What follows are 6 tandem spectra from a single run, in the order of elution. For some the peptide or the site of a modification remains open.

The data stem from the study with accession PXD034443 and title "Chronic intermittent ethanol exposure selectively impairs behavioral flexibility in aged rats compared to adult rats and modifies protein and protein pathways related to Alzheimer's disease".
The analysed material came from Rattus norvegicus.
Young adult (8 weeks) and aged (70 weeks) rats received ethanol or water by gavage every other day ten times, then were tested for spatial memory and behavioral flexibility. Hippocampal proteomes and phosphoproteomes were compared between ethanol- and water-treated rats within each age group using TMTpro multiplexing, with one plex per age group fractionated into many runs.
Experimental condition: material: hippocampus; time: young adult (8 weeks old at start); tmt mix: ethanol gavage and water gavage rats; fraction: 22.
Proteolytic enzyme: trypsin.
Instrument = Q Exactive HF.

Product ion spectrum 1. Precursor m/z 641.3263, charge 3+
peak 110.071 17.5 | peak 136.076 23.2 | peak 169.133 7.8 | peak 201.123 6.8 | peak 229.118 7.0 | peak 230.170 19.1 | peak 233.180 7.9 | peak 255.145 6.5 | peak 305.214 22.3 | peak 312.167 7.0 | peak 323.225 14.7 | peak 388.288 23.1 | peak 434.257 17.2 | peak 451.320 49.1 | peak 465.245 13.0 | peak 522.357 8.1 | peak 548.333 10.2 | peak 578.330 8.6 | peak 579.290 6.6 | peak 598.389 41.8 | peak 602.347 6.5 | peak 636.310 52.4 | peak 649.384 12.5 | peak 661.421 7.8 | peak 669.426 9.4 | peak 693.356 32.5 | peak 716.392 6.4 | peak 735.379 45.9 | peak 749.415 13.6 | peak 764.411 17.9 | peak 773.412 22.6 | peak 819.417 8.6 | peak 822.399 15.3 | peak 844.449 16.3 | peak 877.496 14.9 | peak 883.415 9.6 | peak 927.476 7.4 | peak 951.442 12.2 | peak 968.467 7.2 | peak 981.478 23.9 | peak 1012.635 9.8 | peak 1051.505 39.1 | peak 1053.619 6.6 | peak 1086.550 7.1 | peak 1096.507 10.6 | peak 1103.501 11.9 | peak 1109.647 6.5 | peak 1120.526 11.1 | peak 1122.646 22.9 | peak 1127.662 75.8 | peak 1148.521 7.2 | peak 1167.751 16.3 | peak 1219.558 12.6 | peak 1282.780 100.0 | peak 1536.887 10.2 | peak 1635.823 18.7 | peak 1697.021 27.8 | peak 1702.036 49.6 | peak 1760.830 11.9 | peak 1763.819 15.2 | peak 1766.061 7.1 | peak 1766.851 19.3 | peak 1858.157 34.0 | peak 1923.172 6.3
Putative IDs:
  IDK[TMTpro]TDYM[Oxidation]VGSYGPR (90%)
Explained peaks: 636.310 is y6, 735.379 is y7, 981.478 is y9-CH4SO, 136.076 is imm(Y), 305.214 is intact tag, 877.496 is b5, 1096.507 is y10-CH4SO, 661.421 is b3, 312.167 is y3-NH3, 229.118 is b2, 201.123 is a2, 579.290 is y5, 255.145 is y2-NH3

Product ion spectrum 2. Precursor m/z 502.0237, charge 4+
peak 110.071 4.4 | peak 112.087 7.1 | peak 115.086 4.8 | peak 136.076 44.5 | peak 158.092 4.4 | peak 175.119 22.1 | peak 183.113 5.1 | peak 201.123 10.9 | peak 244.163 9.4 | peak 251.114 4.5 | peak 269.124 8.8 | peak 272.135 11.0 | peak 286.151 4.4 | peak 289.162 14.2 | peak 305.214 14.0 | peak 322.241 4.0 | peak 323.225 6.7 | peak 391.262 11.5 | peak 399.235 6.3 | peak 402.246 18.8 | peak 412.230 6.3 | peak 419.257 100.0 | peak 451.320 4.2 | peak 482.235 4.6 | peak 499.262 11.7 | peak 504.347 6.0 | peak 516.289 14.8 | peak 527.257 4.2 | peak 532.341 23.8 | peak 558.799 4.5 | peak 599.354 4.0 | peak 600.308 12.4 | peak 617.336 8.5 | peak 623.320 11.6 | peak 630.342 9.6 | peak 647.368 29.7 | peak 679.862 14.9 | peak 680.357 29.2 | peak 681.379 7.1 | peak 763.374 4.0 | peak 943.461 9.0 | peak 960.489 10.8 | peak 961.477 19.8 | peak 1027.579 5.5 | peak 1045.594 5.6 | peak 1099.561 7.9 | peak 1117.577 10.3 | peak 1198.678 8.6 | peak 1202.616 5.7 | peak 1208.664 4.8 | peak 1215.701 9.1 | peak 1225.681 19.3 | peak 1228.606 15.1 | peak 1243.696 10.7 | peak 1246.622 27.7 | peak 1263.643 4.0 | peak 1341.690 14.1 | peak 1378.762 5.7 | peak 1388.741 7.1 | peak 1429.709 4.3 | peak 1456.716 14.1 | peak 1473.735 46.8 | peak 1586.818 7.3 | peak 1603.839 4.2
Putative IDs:
  [TMTpro]-NLDIERPT[Dehydrated]YTNLNR (85%)
  something unlisted (15%)
Explained peaks: 419.257 is b1, 1473.735 is y12, 136.076 is imm(Y), 647.368 is b3, 532.341 is b2, 175.119 is y1, 1225.681 is b8, 402.246 is y3, 1228.606 is y10-NH3, 679.862 is y11++, 516.289 is y4, 289.162 is y2, 1341.690 is y11-NH3, 1456.716 is y12-NH3, 305.214 is intact tag, 600.308 is y5-NH3, 499.262 is y4-NH3, 623.320 is y10++, 391.262 is a1, 272.135 is y2-NH3, 960.489 is y8, 630.342 is b3-NH3, 943.461 is y8-NH3, 617.336 is y5, 1099.561 is y9-NH3, 1586.818 is y13, 112.087 is imm(R-NH3), 1388.741 is b9, 399.235 is int(IER), 504.347 is a2, 1045.594 is b6, 1027.579 is b6-H2O, 1208.664 is b8-NH3, 558.799 is y9++, 158.092 is y1-NH3, 286.151 is int(ER), 1603.839 is b11, 763.374 is y6-NH3

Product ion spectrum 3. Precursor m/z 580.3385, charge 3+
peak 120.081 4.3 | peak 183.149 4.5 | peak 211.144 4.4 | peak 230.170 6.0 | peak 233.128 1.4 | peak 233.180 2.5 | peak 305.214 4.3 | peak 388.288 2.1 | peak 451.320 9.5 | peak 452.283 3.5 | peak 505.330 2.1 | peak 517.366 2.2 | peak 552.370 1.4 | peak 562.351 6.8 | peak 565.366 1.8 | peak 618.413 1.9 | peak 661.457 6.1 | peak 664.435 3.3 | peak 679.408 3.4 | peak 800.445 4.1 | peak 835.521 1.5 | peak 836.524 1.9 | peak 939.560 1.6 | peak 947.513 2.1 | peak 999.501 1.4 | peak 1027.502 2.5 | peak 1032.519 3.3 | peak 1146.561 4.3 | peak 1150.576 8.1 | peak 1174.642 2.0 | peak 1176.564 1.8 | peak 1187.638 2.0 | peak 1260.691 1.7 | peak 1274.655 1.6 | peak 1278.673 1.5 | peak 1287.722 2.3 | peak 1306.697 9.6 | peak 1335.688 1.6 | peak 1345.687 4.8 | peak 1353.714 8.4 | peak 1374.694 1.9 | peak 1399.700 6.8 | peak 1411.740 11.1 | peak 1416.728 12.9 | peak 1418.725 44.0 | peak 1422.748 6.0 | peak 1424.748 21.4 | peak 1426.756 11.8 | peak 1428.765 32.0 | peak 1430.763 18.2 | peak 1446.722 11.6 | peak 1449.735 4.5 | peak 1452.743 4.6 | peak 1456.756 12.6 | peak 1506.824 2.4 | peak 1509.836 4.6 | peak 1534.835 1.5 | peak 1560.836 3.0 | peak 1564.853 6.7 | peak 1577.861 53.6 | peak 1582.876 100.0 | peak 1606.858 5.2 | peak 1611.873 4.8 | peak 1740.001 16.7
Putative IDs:
  [TMTpro]-FINLFPETK[TMTpro], carrying a sodium ion in place of a proton (+21.982 Da) at an undetermined site (40%)
  something unlisted (60%)
Explained peaks: 451.320 is y1, 305.214 is intact tag, 120.081 is imm(F), 800.445 is y4, 452.283 is b1, 679.408 is b3, 1287.722 is y8, 947.513 is y5, 1174.642 is y7, 1187.638 is b7, 565.366 is b2, 939.560 is b5, 552.370 is y2

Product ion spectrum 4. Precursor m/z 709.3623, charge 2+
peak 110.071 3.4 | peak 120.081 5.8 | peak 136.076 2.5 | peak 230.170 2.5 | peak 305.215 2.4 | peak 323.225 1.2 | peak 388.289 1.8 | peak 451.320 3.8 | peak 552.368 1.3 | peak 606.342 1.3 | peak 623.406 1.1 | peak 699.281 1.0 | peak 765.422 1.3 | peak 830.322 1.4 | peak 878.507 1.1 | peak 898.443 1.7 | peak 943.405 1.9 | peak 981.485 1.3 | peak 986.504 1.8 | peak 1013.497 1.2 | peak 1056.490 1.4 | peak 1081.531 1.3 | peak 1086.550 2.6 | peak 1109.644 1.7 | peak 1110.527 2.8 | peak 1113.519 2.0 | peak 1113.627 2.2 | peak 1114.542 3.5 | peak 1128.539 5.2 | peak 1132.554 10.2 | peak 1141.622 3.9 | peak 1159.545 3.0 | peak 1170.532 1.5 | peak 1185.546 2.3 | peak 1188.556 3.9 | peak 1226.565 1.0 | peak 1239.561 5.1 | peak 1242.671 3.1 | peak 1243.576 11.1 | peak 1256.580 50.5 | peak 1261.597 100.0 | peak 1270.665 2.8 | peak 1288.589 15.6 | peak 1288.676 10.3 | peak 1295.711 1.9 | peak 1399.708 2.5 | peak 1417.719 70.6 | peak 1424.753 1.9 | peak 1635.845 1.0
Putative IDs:
  [TMTpro]-GILMSALEEE and a sodium ion in place of a proton (+21.982 Da), position not fixed by the fragments (40%)
  something unlisted (60%)
Explained peaks: 1417.719 is precursor, 1141.622 is b8, 1242.671 is a9, 1270.665 is b9, 305.215 is intact tag, 1113.627 is a8, 943.405 is y8, 1056.490 is y9, 830.322 is y7, 699.281 is y6

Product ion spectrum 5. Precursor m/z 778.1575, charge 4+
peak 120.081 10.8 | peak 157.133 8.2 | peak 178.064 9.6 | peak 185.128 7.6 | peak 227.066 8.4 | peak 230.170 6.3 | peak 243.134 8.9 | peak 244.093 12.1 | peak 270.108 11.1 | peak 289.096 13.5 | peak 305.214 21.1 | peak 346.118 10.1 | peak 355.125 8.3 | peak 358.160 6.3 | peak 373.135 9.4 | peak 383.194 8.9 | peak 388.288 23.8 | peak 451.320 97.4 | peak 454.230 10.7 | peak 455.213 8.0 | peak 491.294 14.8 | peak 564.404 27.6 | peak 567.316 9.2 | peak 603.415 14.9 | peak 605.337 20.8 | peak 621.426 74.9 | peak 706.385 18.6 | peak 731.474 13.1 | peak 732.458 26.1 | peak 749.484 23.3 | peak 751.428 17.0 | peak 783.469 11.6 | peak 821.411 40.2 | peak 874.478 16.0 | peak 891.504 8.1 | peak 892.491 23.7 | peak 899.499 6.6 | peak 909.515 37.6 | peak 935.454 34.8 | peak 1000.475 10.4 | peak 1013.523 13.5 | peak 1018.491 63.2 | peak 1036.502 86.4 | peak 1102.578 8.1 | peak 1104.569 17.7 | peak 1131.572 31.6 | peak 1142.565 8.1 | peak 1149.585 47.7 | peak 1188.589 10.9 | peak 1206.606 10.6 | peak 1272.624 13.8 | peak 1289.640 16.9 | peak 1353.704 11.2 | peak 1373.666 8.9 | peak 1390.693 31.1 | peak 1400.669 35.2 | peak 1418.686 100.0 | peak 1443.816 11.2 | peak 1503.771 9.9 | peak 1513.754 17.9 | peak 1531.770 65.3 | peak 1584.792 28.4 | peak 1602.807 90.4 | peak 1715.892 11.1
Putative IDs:
  [TMTpro]-WNTDNTLGT[Dehydrated]EIAIEDQIC[Carbamidomethyl]QGLK[TMTpro] (80%)
  [TMTpro]-WNTDNTLGTE[Dehydrated]IAIEDQIC[Carbamidomethyl]QGLK[TMTpro] (5%)
  something unlisted (15%)
Explained peaks for the first candidate: 1418.686 is b10, 451.320 is y1, 1602.807 is b12, 1036.502 is b6, 621.426 is y3, 1531.770 is b11, 1018.491 is b6-H2O, 1149.585 is b7, 821.411 is b4, 909.515 is y5, 1400.669 is b10-H2O, 935.454 is b5, 1131.572 is b7-H2O, 1390.693 is a10, 1584.792 is b12-H2O, 564.404 is y2, 732.458 is y4-NH3, 892.491 is y5-NH3, 749.484 is y4, 305.214 is intact tag, 605.337 is b2, 706.385 is b3, 1513.754 is b11-H2O, 1289.640 is b9, 603.415 is y3-H2O, 491.294 is b1, 1272.624 is b9-NH3, 289.096 is int(C[Carbamidomethyl]Q), 731.474 is y4-H2O, 244.093 is int(DQ), 1715.892 is b13, 270.108 is int(GT[Dehydrated]E), 1188.589 is b8-H2O, 1206.606 is b8, 346.118 is int(C[Carbamidomethyl]QG), 1503.771 is a11, 373.135 is int(EDQ), 567.316 is y7-NH3++, 243.134 is int(EI), 383.194 is int(LGT[Dehydrated]E), 355.125 is int(EDQ-H2O), 157.133 is int(IA-CO), 185.128 is int(IA), 358.160 is int(IED)

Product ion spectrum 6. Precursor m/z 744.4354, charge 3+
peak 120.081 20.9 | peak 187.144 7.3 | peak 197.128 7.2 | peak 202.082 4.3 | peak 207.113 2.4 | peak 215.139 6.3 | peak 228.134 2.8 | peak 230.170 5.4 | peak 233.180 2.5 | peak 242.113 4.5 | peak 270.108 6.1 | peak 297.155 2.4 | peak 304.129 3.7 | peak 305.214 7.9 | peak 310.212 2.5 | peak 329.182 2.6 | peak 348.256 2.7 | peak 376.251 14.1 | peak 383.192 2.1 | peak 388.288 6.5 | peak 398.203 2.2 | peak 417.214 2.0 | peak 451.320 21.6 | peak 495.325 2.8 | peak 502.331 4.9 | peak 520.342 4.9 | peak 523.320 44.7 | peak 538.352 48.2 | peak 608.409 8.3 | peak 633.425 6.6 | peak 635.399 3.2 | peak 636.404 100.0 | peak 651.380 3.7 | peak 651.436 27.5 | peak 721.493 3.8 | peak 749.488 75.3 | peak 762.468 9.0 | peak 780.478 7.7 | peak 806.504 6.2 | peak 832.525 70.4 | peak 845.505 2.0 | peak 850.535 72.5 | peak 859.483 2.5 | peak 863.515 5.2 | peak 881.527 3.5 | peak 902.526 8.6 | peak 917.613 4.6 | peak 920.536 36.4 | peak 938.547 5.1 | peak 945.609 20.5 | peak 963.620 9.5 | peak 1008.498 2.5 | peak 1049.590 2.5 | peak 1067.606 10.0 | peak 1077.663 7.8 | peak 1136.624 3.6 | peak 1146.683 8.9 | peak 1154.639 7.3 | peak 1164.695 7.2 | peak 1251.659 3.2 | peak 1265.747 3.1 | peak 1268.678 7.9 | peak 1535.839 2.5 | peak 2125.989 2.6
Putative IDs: no peptide assigned